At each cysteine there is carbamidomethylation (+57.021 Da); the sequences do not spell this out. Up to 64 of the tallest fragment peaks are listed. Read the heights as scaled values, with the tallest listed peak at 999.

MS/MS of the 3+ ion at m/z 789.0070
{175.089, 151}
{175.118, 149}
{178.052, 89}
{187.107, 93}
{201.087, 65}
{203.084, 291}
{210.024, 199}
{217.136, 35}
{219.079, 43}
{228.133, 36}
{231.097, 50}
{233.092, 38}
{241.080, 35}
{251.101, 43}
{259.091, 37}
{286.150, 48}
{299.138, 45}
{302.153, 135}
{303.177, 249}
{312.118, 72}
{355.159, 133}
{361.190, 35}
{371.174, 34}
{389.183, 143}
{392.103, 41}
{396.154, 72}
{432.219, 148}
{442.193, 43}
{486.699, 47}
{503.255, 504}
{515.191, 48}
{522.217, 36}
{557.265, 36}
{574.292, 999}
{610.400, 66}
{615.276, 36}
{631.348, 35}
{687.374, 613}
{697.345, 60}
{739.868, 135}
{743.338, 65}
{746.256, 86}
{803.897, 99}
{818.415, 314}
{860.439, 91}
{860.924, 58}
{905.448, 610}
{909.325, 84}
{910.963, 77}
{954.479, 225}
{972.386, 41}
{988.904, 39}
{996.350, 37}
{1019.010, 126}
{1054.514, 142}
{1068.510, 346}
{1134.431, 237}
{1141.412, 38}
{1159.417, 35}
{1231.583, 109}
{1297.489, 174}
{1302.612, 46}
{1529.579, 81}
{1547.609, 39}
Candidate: AMVSPEQCCAYYSMIAAEQR (confidence 0.99)
Modifications: only the fixed ones
Elemental formula: C98H153N27O33S4
Mass error: -0.6 ppm
Bond coverage: 16 of 19
Protein: Transcription initiation factor TFIID subunit 1 (Taf1, Q80UV9)
Observed mass: 2363.999 Da
Ions assigned: {"a2": 175.09, "y1": 175.12, "int(VS)": 187.11, "int(AE)": 201.09, "b2": 203.08, "int(SM)": 219.08, "int(YS-H2O)": 233.09, "int(YS)": 251.10, "y2-NH3": 286.15, "b3": 302.15, "y2": 303.18, "int(PEQ)": 355.16, "a4": 361.19, "b4-H2O": 371.17, "b4": 389.18, "int(CCA)": 392.10, "y3": 432.22, "int(SPEQ)": 442.19, "y4": 503.26, "int(PEQC)": 515.19, "y5-NH3": 557.27, "y5": 574.29, "b6": 615.28, "y6": 687.37, "b7": 743.34, "int(PEQCCA)": 746.26, "y7": 818.42, "y8": 905.45, "y16²⁺": 988.90, "y9": 1068.51, "b10": 1134.43, "y10": 1231.58, "b11": 1297.49, "y11": 1302.61, "b13-H2O": 1529.58}

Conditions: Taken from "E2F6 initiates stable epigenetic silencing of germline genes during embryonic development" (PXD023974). Species of origin: Mus musculus. Note that the instrument was Q Exactive Plus.